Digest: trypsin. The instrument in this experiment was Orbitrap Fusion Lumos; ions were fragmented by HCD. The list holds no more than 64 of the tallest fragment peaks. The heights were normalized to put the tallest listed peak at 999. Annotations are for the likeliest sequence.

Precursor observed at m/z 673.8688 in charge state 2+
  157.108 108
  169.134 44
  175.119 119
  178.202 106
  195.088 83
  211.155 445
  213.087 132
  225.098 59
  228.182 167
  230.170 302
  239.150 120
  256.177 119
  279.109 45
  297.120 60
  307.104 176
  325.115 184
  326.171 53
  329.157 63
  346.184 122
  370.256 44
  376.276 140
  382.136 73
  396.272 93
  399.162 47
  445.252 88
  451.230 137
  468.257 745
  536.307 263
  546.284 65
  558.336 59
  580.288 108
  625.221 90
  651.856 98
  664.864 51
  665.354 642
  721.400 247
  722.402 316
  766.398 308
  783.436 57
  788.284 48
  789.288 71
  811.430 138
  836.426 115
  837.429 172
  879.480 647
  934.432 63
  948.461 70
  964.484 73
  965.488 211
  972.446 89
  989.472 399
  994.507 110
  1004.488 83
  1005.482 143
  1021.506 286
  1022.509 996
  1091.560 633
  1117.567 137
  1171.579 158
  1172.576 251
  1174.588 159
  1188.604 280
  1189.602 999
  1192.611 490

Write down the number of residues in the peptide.
It has 9 residues.

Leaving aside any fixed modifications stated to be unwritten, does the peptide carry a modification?
Yes, as follows: carbamidomethylation on C8 and a TMT 6/10/11-plex tag on K9.

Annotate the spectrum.
mz,ion
228.182,a2
230.170,tag ion
239.150,b2-NH3
256.177,b2
326.171,internal PDI
376.276,y1
451.230,b4-NH3
468.257,b4
536.307,y2
546.284,y7++
664.864,precursor-H2O++
665.354,y3
766.398,y4
783.436,a7
811.430,b7
879.480,y5
994.507,y6
1091.560,y7

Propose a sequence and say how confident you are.
RVPDITEC(+57.02)K(+229.16) (99%)

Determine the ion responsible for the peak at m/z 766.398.
The signal at m/z 766.398 is annotated y4: the last 4 residues (TECK), charge 1+.

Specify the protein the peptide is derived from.
NADH dehydrogenase [ubiquinone] 1 beta subcomplex subunit 10 (Ndufb10, Q9DCS9), residues 70 to 78.

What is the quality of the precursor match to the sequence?
The error is +0.3 ppm, given a calculated m/z of 673.8686.